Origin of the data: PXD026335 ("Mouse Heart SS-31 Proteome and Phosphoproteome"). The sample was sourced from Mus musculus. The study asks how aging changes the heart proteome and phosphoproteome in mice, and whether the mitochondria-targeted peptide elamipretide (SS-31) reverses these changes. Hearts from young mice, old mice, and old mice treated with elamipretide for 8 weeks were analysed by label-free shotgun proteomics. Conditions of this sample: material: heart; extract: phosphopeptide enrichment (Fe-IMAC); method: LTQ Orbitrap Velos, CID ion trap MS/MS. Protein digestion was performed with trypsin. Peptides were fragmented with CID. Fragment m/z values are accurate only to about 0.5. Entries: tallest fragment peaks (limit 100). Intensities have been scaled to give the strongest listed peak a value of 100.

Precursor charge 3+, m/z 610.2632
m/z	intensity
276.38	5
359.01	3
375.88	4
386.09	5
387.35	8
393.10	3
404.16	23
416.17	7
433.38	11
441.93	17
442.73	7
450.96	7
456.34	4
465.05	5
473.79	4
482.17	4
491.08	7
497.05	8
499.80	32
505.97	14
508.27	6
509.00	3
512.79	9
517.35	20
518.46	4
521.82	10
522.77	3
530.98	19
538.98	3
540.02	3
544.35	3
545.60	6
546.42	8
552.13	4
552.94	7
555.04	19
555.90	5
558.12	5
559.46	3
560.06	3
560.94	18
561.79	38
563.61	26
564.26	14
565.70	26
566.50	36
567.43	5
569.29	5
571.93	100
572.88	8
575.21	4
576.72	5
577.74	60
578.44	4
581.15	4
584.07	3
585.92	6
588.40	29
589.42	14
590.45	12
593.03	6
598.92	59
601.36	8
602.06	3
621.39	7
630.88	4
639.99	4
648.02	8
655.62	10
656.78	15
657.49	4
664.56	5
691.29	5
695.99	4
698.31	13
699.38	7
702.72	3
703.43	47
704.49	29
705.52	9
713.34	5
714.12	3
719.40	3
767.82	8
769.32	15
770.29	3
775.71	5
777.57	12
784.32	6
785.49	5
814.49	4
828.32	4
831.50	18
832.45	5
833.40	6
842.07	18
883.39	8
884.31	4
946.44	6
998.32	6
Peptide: SSS(ph)RAEANDQDAIQEK
Posterior probability: 40%
Could also be: SS(ph)SRAEANDQDAIQEK 35%; S(ph)SSRAEANDQDAIQEK 20%
Species: Mus musculus
Assigned peaks, assuming the first:
  404.16 y3+
  433.38 b8-H2O++
  473.79 y8++
  499.80 b9++
  517.35 y4+
  518.46 y4+ 13C
  521.82 y9-H2O++
  530.98 y9++
  566.50 y10++
  569.29 b5+
  577.74 precursor-H3PO4+++
  588.40 y5+
  589.42 y5+ 13C
  630.88 y11++
  648.02 b12-H2O++
  656.78 b12++
  698.31 b6+
  699.38 b6+ 13C
  703.43 y6+
  704.49 y6+ 13C
  713.34 b13++
  769.32 b7+
  770.29 b7+ 13C
  777.57 b14++
  831.50 y7+
  832.45 y7+ 13C
  842.07 b15++
  883.39 b8+
  884.31 b8+ 13C
  946.44 y8+
  998.32 b9+